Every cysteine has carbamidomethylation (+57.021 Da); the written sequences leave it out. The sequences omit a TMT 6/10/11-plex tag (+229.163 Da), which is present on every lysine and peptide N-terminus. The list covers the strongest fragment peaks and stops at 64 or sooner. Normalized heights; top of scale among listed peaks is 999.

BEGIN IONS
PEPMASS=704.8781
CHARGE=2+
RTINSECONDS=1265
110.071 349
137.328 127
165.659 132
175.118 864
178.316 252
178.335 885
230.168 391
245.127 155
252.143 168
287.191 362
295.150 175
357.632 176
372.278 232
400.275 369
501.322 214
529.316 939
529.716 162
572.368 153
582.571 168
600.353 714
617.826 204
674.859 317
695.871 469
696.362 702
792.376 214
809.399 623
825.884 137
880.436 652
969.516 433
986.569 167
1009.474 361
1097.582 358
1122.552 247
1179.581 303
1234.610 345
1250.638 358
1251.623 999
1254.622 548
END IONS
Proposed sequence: GLEAPSGQQHR
Match probability: 0.99
Precursor error: -0.4 ppm
Explained intensity: 62%
Taxon: Homo sapiens
Order not shown by the fragments: P5-Q8
Fragment matches: y1 (175.118) | y7 (809.399) | y8 (880.436) | y9 (1009.474) | y10 (1122.552) | b1 (287.191) | b2 (400.275) | b3 (529.316) | b4 (600.353) | b8 (969.516) | b9 (1097.582) | b10^2 (617.826) | y2-NH3 (295.150) | y7-NH3 (792.376) | a2 (372.278) | a3 (501.322) | precursor-H2O^2 (695.871) | precursor-NH3^2 (696.362) | imm(H) (110.071) | cleaved tag (230.168)

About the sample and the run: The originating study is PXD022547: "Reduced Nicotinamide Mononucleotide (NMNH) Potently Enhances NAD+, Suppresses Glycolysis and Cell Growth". Taxon: Homo sapiens. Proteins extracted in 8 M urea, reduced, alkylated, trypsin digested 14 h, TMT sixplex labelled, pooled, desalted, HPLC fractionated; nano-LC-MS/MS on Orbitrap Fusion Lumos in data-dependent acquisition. Sample details: material: cultured cells. Cleavage enzyme: trypsin. The peptide ions were fragmented by HCD; the mass spectrometer was Orbitrap Fusion Lumos.